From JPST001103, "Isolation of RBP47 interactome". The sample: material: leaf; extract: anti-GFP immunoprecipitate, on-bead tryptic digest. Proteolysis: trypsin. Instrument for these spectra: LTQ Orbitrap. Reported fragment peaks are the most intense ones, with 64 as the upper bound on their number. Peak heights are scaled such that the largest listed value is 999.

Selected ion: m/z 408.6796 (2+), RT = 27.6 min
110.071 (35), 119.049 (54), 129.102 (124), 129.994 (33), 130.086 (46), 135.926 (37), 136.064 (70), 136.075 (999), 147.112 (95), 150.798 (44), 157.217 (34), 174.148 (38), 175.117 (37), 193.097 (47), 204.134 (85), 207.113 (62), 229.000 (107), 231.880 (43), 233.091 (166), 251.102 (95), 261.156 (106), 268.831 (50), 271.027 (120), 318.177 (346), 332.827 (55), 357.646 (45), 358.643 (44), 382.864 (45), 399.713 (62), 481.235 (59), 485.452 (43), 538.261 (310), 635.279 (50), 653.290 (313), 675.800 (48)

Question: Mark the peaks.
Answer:
m/z 147.112: y1 +K
m/z 204.134: y2 +G
m/z 261.156: y3 +G
m/z 318.177: y4 +G
m/z 481.235: y5 +Y
m/z 538.261: y6 +G
m/z 653.290: y7 +D
m/z 129.102: y1-H2O
m/z 130.086: y1-NH3
m/z 635.279: y7-H2O
m/z 251.102: a2
m/z 136.075: imm. Y

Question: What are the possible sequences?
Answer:
1. YDGYGGGK (confidence 0.99)

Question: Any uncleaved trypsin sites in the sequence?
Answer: Zero missed sites.